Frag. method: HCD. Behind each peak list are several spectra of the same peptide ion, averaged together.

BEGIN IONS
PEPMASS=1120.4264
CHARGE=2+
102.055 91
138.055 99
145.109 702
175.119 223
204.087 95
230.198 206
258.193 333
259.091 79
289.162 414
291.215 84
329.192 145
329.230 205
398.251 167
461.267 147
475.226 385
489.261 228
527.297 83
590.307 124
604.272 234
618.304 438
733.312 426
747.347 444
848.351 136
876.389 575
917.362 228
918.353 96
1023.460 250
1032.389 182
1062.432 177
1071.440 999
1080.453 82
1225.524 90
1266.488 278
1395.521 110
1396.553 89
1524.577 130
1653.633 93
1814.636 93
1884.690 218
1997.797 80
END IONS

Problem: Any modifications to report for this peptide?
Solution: Yes, the peptide carries an iTRAQ 4-plex tag on the N-terminus, carbamidomethylation on C3 and phosphorylation on S10.

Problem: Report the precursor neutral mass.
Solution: Multiplying (m/z − 1.00728) by 2 gives a neutral mass of 2238.838 Da.

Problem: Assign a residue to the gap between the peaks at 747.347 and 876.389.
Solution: The difference is 129.042, which corresponds to glutamate (E), residue mass 129.043.

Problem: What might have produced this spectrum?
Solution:
1) (itraq4)-IAC(cam)EEEFSDS(ph)DEEGEGGR (near certain, 99%)

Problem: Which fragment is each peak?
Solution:
| m/z | ion |
|---|---|
| 175.119 | y1 |
| 289.162 | y3 |
| 475.226 | y5 |
| 604.272 | y6 |
| 733.312 | y7 |
| 258.193 | b1 |
| 329.230 | b2 |
| 489.261 | b3 |
| 618.304 | b4 |
| 747.347 | b5 |
| 876.389 | b6 |
| 1023.460 | b7 |
| 1225.524 | b9 |
| 917.362 | y9-H3PO4 |
| 1032.389 | y10-H3PO4 |
| 1266.488 | y12-H3PO4 |
| 1395.521 | y13-H3PO4 |
| 1524.577 | y14-H3PO4 |
| 1884.690 | y17-H3PO4 |
| 230.198 | a1 |
| 461.267 | a3 |
| 590.307 | a4 |
| 1071.440 | precursor-H3PO4^2+ |
| 259.091 | internal EE |
| 102.055 | E immonium |
| 145.109 | cleaved tag |
| 918.353 | y9-H3PO4 13C |

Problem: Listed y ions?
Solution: y1, y3, y5, y6 and y7.

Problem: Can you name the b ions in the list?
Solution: b1, b2, b3, b4, b5, b6, b7 and b9.

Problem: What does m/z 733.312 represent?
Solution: m/z 733.312, ion y7, the last 7 residues (EEGEGGR), charge 1+.